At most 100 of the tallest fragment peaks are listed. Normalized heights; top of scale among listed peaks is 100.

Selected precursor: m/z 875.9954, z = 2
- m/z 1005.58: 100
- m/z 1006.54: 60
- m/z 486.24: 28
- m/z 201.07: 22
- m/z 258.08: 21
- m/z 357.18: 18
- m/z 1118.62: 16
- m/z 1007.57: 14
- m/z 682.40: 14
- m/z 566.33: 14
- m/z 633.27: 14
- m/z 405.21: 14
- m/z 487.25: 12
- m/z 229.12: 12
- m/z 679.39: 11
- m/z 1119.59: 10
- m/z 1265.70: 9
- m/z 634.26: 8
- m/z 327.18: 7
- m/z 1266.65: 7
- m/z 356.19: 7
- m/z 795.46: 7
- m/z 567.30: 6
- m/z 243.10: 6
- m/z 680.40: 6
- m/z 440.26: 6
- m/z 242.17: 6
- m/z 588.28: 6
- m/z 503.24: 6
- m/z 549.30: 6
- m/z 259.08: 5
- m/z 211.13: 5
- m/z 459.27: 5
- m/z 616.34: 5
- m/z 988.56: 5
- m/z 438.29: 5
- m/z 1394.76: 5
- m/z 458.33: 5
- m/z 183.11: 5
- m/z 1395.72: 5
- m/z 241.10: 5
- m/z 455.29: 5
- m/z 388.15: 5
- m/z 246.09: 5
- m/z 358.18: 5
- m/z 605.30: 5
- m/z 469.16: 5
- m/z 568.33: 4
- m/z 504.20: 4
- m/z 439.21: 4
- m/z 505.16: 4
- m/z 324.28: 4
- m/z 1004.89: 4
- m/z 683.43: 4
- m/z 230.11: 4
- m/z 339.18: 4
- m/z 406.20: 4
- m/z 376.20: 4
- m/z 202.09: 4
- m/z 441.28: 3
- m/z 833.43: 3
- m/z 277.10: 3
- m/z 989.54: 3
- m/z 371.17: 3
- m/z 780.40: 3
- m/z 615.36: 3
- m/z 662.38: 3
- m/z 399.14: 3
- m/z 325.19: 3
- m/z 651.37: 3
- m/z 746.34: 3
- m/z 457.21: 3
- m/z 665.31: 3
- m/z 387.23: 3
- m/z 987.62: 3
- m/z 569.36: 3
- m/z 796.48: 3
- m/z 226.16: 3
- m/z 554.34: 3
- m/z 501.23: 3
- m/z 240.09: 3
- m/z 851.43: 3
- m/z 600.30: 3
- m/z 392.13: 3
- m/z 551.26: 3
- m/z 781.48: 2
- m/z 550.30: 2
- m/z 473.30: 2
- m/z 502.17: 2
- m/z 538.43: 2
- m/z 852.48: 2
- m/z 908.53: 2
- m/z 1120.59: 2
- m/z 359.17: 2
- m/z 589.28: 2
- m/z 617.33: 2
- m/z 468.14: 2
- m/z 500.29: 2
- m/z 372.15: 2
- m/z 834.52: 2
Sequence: DLQEFIPLINQITAK[Label:13C(6)15N(2)]
Match probability: 99%
Not ruled out: n/a
Mods: a heavy SILAC label on K15
Formula: C74[13C]6H131N17[15N]2O24
Calculated monoisotopic mass: 1749.9756 Da
Precursor error: +0.3 ppm
Explained intensity: 59%
From protein: Exportin-T (XPOT, O43592)
Protein positions: 738-752
Protein's organism: Homo sapiens
Observed mass: 1749.976 Da
Order taken from the database: D1-L2, A14-K15
Fragment matches: a2 (201.07) | b2-H2O (211.13) | y2 (226.16) | b2 (229.12) | y3 (327.18) | b3-H2O (339.18) | b3 (357.18) | b3 iso1 (358.18) | y4 (440.26) | b4-H2O (468.14) | b4-NH3 (469.16) | b4 (486.24) | b4 iso1 (487.25) | y5-NH3 (551.26) | y5 (568.33) | a5 (605.30) | b5-H2O (615.36) | b5-NH3 (616.34) | b5-NH3 iso1 (617.33) | b5 (633.27) | y6-NH3 (665.31) | y6 (682.40) | y6 iso1 (683.43) | b6 (746.34) | y7 (795.46) | y7 iso1 (796.48) | y8 (908.53) | y9-H2O (987.62) | y9-NH3 (988.56) | y9-NH3 iso1 (989.54) | y9 (1005.58) | y9 iso1 (1006.54) | y10 (1118.62) | y10 iso1 (1119.59) | y11 (1265.70) | y11 iso1 (1266.65) | y12 (1394.76) | y12 iso1 (1395.72)

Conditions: The sample originates from Homo sapiens. The mass spectrometer was Orbitrap Fusion. MS2 resolution: low (0.5 m/z tolerance).